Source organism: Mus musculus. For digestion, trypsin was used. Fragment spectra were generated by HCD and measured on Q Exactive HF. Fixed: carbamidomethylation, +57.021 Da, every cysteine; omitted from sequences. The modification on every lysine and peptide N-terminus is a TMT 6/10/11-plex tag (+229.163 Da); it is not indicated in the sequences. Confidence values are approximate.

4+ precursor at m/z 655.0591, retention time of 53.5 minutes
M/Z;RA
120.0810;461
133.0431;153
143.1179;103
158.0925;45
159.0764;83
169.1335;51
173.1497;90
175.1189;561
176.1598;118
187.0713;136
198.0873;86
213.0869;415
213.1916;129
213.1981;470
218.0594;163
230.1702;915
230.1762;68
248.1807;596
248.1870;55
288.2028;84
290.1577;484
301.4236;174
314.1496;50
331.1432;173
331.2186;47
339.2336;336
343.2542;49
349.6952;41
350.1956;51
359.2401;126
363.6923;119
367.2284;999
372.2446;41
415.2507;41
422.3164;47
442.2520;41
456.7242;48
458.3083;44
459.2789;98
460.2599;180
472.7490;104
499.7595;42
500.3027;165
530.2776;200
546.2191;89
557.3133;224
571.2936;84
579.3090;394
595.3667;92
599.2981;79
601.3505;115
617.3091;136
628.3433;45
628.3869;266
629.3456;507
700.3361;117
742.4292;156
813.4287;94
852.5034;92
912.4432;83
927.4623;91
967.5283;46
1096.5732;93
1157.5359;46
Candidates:
1. HPDFADACGLMNN(deam)NIEEQRR | doubtful, 30%
2. HPDFADACGLMN(deam)NNIEEQRR | doubtful, 5%
Observed mass: 2616.207 Da
Peak identities, assuming the first: Imm-F at 120.0810, Imm-C(cam) at 133.0431, y1-NH3 at 158.0925, y1 at 175.1189, tag ion at 230.1702, b3++ at 290.1577, int. CGL at 331.1432, y2 at 331.2186, a1 at 339.2336, b4++ at 363.6923, b1 at 367.2284, y3-NH3 at 442.2520, b6++ at 456.7242, y3 at 459.2789, y7++ at 472.7490, int. PDFAD at 546.2191, y4-NH3 at 571.2936, b3 at 579.3090, y5-NH3 at 700.3361, y6-NH3 at 813.4287, b6 at 912.4432, y7-NH3 at 927.4623